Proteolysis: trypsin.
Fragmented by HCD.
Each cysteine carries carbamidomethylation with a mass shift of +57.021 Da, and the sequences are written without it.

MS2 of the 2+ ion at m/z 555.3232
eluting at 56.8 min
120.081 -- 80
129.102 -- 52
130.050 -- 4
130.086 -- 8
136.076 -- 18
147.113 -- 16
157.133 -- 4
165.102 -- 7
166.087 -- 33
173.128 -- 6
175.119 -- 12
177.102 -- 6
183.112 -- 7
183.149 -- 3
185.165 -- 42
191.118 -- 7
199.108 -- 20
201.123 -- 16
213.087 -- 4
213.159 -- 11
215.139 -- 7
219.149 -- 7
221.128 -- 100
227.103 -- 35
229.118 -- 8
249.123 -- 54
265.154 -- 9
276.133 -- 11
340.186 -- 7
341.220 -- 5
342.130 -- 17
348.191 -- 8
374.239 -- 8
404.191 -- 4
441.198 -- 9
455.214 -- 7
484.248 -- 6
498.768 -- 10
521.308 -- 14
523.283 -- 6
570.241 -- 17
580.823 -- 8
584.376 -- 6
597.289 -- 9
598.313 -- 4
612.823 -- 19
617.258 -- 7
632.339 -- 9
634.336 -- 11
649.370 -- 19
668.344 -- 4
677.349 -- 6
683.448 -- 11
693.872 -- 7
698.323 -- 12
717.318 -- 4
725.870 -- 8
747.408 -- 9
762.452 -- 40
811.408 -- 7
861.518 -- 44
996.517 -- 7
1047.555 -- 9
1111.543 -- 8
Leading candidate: TFVIQFQVK (prob. 0.99)
Formula: C54H84N12O13; Calculated monoisotopic mass: 1108.6281 Da; Precursor mass error: +3.4 ppm; Explained intensity: 54%; Bond coverage: 6 of 8
Fragment ions:
- 221.128: a2
- 120.081: imm. F
- 249.123: b2
- 129.102: y1-H2O
- 861.518: y7
- 185.165: int VI-CO
- 762.452: y6
- 649.370: y5
- 147.113: y1
- 521.308: y4
- 276.133: int QF
- 213.159: int VI
- 632.339: y5-NH3
- 348.191: b3
- 130.086: y1-NH3
- 374.239: y3
- 341.220: int VIQ
- 404.191: int QFQ